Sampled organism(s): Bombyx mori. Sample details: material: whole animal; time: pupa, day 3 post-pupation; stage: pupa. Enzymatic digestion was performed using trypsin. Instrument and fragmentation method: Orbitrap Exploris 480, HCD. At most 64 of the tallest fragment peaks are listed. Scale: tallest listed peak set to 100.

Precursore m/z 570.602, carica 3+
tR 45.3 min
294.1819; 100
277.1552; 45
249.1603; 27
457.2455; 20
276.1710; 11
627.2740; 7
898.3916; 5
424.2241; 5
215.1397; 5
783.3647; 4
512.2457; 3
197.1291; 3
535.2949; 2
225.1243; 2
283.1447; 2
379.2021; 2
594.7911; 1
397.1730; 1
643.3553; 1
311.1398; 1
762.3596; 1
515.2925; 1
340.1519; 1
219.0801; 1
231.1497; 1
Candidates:
  (+42.01)-DNLHPEGDFQDRPK: 0.30
  anything else: 0.70
Peak identities:
| m/z | ion |
|---|---|
| 594.79 | y10^2+ |
| 643.36 | y5 |
| 515.29 | y4 |